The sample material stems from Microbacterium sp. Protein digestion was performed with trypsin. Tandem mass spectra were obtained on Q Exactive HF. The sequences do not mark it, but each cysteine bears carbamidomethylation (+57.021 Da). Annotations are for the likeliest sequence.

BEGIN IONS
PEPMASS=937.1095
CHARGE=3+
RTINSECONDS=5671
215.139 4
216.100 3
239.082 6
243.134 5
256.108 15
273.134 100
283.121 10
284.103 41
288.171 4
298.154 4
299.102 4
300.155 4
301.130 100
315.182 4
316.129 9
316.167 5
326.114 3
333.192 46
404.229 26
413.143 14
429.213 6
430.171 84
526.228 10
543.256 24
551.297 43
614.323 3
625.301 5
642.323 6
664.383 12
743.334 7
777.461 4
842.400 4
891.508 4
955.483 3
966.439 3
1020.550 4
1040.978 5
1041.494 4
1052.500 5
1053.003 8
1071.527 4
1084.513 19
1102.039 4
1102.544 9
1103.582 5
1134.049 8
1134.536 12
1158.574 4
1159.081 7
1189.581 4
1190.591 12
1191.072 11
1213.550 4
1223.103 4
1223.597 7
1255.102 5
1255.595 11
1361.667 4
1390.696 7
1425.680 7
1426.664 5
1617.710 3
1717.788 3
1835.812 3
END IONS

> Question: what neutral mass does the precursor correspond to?
By the relation M = (m/z − 1.00728) × 3, M is 2808.307 Da.

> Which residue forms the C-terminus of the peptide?
Lysine (K).

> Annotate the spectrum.
215.139: internal EL-CO
243.134: internal EL
273.134: a2
283.121: b2-H2O
284.103: b2-NH3
301.130: b2
315.182: y2-H2O
316.129: internal WE
316.167: y2-NH3
333.192: y2
404.229: y3
413.143: b3-NH3
429.213: internal WEL
430.171: b3
526.228: b4-NH3
543.256: b4
551.297: y4
625.301: b5-NH3
642.323: b5
664.383: y5
777.461: y6
891.508: y7
1020.550: y8
1040.978: y17²⁺
1052.500: y18-CH4SO²⁺
1053.003: y18-CH4SO²⁺ M+1
1071.527: b9
1084.513: y18²⁺
1102.039: y19-CH4SO²⁺
1102.544: y19-CH4SO²⁺ M+1
1103.582: y9-CH4SO
1134.049: y19²⁺
1158.574: y20-CH4SO²⁺
1159.081: y20-CH4SO²⁺ M+1
1190.591: y20²⁺
1223.103: y21-CH4SO²⁺
1223.597: y21-CH4SO²⁺ M+1
1255.102: y21²⁺
1255.595: y21²⁺ M+1
1361.667: y11-CH4SO
1425.680: y11

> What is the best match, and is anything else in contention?
#1 NWELVSGERPTDEEM[+15.9949]ENLIFAWK (99%)

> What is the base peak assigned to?
The ion a2 accounts for m/z 273.134: the first 2 residues (NW), charge 1+, minus CO.

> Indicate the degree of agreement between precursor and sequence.
The expected m/z is 937.1094, making the error +0.1 ppm.